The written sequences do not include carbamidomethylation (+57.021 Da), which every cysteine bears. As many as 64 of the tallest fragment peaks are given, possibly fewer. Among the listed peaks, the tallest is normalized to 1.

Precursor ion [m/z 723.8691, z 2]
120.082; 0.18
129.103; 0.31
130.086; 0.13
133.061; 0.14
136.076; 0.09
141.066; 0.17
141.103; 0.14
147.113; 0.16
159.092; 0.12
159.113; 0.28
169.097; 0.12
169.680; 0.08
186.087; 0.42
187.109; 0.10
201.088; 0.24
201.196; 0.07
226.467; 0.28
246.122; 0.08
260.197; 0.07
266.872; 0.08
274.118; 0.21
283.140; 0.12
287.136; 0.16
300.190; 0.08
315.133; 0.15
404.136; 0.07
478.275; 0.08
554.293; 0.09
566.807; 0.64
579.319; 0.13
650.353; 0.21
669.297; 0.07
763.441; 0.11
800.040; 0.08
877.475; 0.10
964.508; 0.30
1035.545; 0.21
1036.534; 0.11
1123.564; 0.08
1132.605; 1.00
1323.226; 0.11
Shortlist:
1) GGAEPASNLATSMLK | 0.99
PTMs: none
Formula: C60H103N17O22S
Error: +3.6 ppm
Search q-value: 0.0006
Precursor neutral mass: 1445.724 Da
Residues the ladder does not order: G1-A3, S12-M13
Annotation: y(1) at 147.113, y(2) at 260.197, y(4) at 478.275, y(5) at 579.319, y(6) at 650.353, y(7) at 763.441, y(8) at 877.475, y(9) at 964.508, y(10) at 1035.545, y(11) at 1132.605, y(11)^2 at 566.807, b(3) at 186.087, b(4) at 315.133, y(1)-18 at 129.103, y(1)-17 at 130.086, a(4) at 287.136, internal PA-28 at 141.103, internal PA at 169.097, internal AE at 201.088, internal PASNLA at 554.293

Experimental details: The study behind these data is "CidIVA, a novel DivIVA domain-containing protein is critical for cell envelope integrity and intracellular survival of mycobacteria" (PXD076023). Digestion was done with trypsin. The measurements used orbitrap as the mass spectrometer and HCD for fragmentation.